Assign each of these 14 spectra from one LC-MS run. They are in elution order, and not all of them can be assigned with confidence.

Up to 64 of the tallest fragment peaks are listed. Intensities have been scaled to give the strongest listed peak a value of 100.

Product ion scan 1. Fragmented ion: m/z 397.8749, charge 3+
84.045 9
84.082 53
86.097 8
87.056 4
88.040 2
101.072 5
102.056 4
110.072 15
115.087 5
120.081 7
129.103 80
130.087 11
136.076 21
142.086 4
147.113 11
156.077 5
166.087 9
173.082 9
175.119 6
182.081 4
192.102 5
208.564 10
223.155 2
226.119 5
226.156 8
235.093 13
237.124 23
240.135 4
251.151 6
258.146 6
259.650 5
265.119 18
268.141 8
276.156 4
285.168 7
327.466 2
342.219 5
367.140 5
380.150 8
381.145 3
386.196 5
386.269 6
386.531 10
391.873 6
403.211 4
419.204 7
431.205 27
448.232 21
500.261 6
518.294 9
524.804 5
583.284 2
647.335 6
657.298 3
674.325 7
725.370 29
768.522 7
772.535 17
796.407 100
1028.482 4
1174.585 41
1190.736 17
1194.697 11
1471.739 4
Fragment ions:
147.113	y1
276.156	y2
518.294	y4
259.650	y4 2+
647.335	y5
285.168	b2
448.232	b3
674.325	b5
129.103	y1-H2O
130.087	y1-NH3
258.146	y2-H2O
268.141	b2-NH3
431.205	b3-NH3
657.298	b5-NH3
1028.482	b8-NH3
101.072	a1
391.873	prec-H2O 3+
84.045	immonium E-H2O
84.082	immonium K-NH3
87.056	immonium N
102.056	immonium E
136.076	immonium Y
Rank 1: QRYPENKEK
Estimated confidence: confident, 99%
Modifications: none
Precursor mass error: -1.3 ppm
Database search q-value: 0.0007
Observed mass: 1190.603 Da
Order not shown by the fragments: Q1-R2, N6-K7

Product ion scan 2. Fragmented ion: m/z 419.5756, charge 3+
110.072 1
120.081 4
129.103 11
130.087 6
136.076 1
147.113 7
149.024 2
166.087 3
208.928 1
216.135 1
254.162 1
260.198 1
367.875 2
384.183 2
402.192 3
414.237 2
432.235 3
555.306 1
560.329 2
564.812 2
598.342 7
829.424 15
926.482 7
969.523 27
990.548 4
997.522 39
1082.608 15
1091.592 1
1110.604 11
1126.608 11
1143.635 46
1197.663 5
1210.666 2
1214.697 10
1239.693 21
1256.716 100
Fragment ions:
147.113	y1
260.198	y2
598.342	b5
829.424	b8
926.482	b9
997.522	b10
1110.604	b11
129.103	y1-H2O
130.087	y1-NH3
1082.608	y11-H2O
969.523	a10
1256.716	prec
Rank 1: RRLGDSSGPALK
Estimated confidence: fairly confident, 90%
Modifications: none
Precursor mass error: +4.2 ppm
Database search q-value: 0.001
Observed mass: 1255.705 Da
Order not shown by the fragments: R1-D5, S6-G8
Probable second peptide in the scan: GRFAKSQSKTF (3+, m/z 419.56): y1 166.087, b4 432.235, b5 560.329, b9 990.548, b10 1091.592

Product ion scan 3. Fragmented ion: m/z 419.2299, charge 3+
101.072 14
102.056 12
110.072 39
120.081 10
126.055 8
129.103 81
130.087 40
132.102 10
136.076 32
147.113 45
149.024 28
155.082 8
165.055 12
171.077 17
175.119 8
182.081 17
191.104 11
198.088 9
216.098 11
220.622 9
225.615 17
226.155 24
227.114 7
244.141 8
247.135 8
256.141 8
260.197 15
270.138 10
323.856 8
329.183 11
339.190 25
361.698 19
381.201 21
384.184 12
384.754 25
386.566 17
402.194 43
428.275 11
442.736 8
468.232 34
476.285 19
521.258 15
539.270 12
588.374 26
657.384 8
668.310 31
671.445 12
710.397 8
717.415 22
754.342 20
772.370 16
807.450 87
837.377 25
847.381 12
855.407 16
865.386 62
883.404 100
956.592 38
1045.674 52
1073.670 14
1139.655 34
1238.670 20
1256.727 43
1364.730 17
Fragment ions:
147.113	y1
260.197	y2
588.374	y5
717.415	y6
244.141	b2
381.201	b3
191.104	b3 2+
468.232	b4
539.270	b5
270.138	b5 2+
668.310	b6
883.404	b8
129.103	y1-H2O
130.087	y1-NH3
227.114	b2-NH3
225.615	b4-H2O 2+
521.258	b5-H2O
865.386	b8-H2O
855.407	a8
329.183	internal SQI
101.072	immonium Q
102.056	immonium E
110.072	immonium H
Rank 1: SRHSAESQILK
Estimated confidence: confident, 99%
Modifications: none
Precursor mass error: -0.1 ppm
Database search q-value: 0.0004
Observed mass: 1254.668 Da
Order not shown by the fragments: S1-R2, S7-Q8

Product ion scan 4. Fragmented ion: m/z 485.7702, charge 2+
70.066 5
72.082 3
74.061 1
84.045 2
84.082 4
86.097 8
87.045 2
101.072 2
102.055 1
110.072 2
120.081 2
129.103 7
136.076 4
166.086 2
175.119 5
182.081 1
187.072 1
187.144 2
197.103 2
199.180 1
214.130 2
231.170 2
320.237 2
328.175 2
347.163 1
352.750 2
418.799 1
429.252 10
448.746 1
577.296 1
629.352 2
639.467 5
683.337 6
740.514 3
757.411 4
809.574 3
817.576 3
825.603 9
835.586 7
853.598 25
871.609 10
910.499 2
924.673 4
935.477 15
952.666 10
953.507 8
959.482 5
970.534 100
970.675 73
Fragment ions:
175.119	y1
629.352	y5
757.411	y7
214.130	b2
683.337	b7
448.746	y8-NH3 2+
197.103	b2-NH3
970.534	prec
86.097	immonium L/I
110.072	immonium H
120.081	immonium F
Rank 1: GRGAFGHLR
Estimated confidence: fairly confident, 90%
Modifications: none
Precursor mass error: +0.2 ppm
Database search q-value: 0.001
Observed mass: 969.526 Da
Order not shown by the fragments: G1-R2, G3-A4, F5-H7

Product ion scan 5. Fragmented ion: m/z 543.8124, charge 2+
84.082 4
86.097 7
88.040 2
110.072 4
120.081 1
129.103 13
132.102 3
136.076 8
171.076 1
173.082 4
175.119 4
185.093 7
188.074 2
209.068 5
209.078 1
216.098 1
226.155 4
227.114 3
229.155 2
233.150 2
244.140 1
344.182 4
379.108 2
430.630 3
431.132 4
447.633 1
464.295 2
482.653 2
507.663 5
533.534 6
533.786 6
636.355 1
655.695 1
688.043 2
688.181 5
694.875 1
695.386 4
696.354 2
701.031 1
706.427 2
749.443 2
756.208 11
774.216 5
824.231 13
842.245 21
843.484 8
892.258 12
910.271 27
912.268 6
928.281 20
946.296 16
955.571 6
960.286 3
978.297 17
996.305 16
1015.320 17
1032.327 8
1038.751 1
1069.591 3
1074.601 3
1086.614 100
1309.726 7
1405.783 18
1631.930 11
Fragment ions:
175.119	y1
706.427	y6
843.484	y7
244.140	b2
636.355	b6
749.443	b7
227.114	b2-NH3
1086.614	prec
86.097	immonium L/I
110.072	immonium H
136.076	immonium Y
Rank 1: SRHAALLYR
Estimated confidence: fairly confident, 90%
Modifications: none
Precursor mass error: +0.8 ppm
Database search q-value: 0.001
Observed mass: 1085.610 Da
Order not shown by the fragments: S1-R2, A4-L6

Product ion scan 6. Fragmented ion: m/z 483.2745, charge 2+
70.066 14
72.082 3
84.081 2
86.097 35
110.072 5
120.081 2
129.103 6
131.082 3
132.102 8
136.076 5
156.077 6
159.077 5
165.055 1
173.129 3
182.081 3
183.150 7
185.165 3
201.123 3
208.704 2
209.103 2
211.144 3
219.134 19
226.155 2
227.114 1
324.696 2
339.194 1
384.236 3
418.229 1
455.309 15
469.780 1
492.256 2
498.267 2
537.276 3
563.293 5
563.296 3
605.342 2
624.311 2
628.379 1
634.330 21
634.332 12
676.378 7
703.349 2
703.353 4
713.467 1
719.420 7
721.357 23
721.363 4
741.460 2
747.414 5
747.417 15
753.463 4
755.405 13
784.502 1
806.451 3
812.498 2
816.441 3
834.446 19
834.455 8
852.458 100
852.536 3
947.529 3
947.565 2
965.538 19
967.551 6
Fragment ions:
132.102	y1
219.134	y2
755.405	y7
852.458	y8
211.144	b2
563.293	b5
676.378	b6
747.414	b7
834.446	b8
201.123	y2-H2O
816.441	b8-H2O
183.150	a2
719.420	a7
806.451	a8
965.538	prec
131.082	internal AS-CO
159.077	internal AS
634.330	internal PHTNIA
70.066	immonium P
86.097	immonium L/I
110.072	immonium H
Rank 1: LPHTNIASL
Estimated confidence: tentative, 50%
Not ruled out: LPKEHAASL (tentative, 40%)
Another sequence also explains some of the peaks.
Observed mass: 964.534 Da

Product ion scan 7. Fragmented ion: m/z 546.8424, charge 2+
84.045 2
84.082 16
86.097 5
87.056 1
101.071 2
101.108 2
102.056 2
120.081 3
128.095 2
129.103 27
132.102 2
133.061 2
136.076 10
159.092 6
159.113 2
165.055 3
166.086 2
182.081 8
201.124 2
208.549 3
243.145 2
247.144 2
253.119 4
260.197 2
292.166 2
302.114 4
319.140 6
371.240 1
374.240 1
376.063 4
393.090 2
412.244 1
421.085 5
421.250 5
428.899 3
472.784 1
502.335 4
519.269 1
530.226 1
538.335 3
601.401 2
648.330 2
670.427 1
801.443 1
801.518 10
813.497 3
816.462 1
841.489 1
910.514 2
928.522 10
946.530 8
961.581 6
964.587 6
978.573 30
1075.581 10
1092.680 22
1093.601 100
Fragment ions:
132.102	y1
260.197	y2
374.240	y3
502.335	y4
601.401	y5
801.518	y7
964.587	y8
292.166	b2
961.581	b8
816.462	b7-NH3
472.784	b8-NH3 2+
101.108	a1
538.335	prec-NH3 2+
1092.680	prec
84.082	immonium K-NH3
86.097	immonium L/I
87.056	immonium N
136.076	immonium Y
Rank 1: KYSLVKNKI
Estimated confidence: confident, 99%
Modifications: none
Precursor mass error: -0.0 ppm
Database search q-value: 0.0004
Observed mass: 1091.670 Da
Order not shown by the fragments: S3-L4

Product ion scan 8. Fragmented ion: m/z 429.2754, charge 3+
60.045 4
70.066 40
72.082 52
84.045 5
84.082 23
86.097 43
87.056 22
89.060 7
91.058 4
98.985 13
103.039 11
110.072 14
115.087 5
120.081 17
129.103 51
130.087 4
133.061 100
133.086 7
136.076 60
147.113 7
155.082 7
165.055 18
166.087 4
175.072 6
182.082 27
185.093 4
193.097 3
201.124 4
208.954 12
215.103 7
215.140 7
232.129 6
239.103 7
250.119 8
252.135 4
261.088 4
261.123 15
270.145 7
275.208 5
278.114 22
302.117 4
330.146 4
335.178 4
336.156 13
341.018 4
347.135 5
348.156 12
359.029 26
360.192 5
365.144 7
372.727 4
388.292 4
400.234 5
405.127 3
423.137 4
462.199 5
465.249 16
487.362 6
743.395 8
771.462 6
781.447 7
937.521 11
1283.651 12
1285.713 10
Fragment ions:
147.113	y1
275.208	y2
388.292	y3
487.362	y4
400.234	b6 2+
129.103	y1-H2O
130.087	y1-NH3
335.178	b5-NH3 2+
781.447	b6-H2O
72.082	immonium V
84.082	immonium K-NH3
86.097	immonium L/I
87.056	immonium N
Rank 1: TRWNKIVLKK
Estimated confidence: fairly confident, 90%
Modifications: none
Precursor mass error: +1.0 ppm
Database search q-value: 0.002
Observed mass: 1284.804 Da
Order not shown by the fragments: T1-I6

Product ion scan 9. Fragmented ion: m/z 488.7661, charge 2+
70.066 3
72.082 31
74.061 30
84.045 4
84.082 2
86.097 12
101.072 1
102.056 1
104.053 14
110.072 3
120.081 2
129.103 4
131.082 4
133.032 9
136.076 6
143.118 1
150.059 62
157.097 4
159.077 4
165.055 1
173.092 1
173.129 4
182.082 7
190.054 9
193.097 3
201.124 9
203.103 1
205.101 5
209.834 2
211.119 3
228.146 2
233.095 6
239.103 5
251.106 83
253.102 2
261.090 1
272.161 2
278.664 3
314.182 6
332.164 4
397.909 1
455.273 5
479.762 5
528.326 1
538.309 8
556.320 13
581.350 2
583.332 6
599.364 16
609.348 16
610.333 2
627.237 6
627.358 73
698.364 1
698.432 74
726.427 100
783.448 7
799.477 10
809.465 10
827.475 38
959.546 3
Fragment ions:
150.059	y1
251.106	y2
228.146	b2
455.273	b4
556.320	b5
278.664	b5 2+
627.358	b6
314.182	b6 2+
726.427	b7
827.475	b8
233.095	y2-H2O
332.164	y3-H2O
211.119	b2-NH3
538.309	b5-H2O
609.348	b6-H2O
610.333	b6-NH3
809.465	b8-H2O
528.326	a5
599.364	a6
698.432	a7
799.477	a8
479.762	prec-H2O 2+
173.092	internal TA
173.129	internal VT-CO
201.124	internal VT
272.161	internal TAV
72.082	immonium V
74.061	immonium T
84.045	immonium Q-NH3
101.072	immonium Q
104.053	immonium M
Rank 1: ARVQTAVTM
Estimated confidence: confident, 99%
Modifications: none
Precursor mass error: +0.5 ppm
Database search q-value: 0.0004
Observed mass: 975.518 Da
Order not shown by the fragments: A1-R2, V3-Q4

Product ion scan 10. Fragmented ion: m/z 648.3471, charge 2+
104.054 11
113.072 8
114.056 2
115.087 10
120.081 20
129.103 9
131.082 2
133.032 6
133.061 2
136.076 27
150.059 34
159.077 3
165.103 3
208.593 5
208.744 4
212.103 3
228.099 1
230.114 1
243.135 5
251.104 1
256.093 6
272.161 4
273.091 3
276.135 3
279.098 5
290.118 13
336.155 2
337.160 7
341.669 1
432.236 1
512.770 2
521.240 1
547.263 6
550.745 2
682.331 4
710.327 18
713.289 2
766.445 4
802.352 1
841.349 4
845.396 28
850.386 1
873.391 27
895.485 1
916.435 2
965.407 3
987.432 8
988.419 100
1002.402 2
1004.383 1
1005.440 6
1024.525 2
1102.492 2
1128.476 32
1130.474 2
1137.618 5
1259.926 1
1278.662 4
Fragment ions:
133.061	y1
766.445	y6
895.485	y7
1024.525	y8
512.770	y8 2+
1137.618	y9
159.077	b2
272.161	b3
131.082	a2
136.076	immonium Y
Rank 1: SALEEYTKKLN
Estimated confidence: fairly confident, 90%
Modifications: none
Precursor mass error: +2.1 ppm
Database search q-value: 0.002
Observed mass: 1294.680 Da
Order not shown by the fragments: S1-A2, Y6-L10

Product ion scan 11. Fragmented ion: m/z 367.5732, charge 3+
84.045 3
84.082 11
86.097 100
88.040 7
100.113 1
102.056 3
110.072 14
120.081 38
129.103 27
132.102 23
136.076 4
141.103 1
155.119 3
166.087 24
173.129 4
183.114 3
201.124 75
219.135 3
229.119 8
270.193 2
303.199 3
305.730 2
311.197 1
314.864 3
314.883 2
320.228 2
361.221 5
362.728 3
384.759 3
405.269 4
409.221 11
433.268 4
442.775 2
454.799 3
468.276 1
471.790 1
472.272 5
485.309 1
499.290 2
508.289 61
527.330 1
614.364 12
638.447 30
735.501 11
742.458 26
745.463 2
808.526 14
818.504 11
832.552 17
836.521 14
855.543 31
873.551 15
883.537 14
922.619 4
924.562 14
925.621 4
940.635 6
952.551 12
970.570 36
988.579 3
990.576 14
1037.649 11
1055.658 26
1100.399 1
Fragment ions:
132.102	y1
270.193	b4 2+
638.447	b5
735.501	b6
832.552	b7
485.309	b8 2+
86.097	immonium L/I
110.072	immonium H
Rank 1: RRLIVPPHL
Estimated confidence: fairly confident, 90%
Modifications: none
Precursor mass error: -0.1 ppm
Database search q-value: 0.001
Observed mass: 1099.698 Da
Order not shown by the fragments: R1-I4

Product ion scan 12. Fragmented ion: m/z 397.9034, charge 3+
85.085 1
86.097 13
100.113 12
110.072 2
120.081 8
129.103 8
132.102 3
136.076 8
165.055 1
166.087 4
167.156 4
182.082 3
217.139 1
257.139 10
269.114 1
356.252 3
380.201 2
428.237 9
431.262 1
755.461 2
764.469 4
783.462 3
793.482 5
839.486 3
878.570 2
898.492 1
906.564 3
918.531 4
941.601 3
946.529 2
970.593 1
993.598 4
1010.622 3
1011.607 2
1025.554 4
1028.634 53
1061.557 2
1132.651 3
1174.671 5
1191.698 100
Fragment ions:
182.082	y1
269.114	y2
764.469	y6
428.237	b3
1010.622	b8
793.482	b6-NH3
906.564	b7-NH3
993.598	b8-NH3
1191.698	prec
86.097	immonium L/I
136.076	immonium Y
Rank 1: RRDLLRLSY
Estimated confidence: fairly confident, 90%
Modifications: none
Precursor mass error: -0.0 ppm
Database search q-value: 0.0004
Observed mass: 1190.688 Da
Order not shown by the fragments: R1-D3, L4-L7

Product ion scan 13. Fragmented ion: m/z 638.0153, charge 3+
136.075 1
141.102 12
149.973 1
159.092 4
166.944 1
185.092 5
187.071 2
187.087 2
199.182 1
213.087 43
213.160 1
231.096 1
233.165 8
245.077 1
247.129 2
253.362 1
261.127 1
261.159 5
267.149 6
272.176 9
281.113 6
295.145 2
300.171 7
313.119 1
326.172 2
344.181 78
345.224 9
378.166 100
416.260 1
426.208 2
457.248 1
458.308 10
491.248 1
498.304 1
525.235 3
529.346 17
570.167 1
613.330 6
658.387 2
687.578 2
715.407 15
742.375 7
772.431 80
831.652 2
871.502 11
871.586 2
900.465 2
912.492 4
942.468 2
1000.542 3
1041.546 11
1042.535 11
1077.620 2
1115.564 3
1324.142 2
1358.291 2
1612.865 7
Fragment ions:
345.224	y3
458.308	y4
529.346	y5
658.387	y6
715.407	y7
772.431	y8
871.502	y9
1000.542	y10
1115.564	y11
1612.865	y16
300.171	b2
912.492	b8
1041.546	b9
272.176	a2
159.092	immonium W
Rank 1: LWGKVNVDEVGGEALGRL
Estimated confidence: confident, 99%
Modifications: none
Precursor mass error: +1.4 ppm
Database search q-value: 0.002
Observed mass: 1911.024 Da
Order not shown by the fragments: L1-W2, G3-V7, G16-L18

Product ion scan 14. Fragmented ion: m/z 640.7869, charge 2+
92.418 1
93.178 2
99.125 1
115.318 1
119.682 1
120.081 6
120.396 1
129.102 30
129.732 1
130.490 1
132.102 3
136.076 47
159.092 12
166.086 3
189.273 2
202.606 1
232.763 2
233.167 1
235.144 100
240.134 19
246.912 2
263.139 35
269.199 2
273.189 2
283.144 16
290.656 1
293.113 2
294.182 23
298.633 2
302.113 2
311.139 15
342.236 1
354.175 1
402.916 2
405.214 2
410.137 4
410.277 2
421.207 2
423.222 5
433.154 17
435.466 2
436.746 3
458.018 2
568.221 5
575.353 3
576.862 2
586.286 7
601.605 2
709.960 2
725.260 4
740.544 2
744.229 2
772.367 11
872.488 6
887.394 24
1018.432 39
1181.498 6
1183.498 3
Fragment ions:
166.086	y1
294.182	y2
423.222	y3
586.286	y4
772.367	y5
887.394	y6
1018.432	y7
1181.498	y8
263.139	b2
405.214	y3-H2O
235.144	a2
293.113	internal YE
302.113	internal DW
410.137	internal YMD
421.207	internal YEK
433.154	internal MDW
120.081	immonium F
136.076	immonium Y
159.092	immonium W
Rank 1: VYMDWYEKF
Estimated confidence: confident, 99%
Modifications: none
Precursor mass error: +0.7 ppm
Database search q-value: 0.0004
Observed mass: 1279.559 Da
Order not shown by the fragments: none

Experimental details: The sample under study is from Homo sapiens. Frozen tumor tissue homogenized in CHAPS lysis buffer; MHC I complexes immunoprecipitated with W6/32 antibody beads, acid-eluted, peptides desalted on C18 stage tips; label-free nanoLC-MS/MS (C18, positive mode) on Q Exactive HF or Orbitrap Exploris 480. Conditions of this sample: material: lung tumor tissue; clinical group: non-small cell lung carcinoma; extract: MHC class I immunoprecipitation (W6/32), eluted peptides. Was there a digestion step? No, the peptides were measured without protease treatment.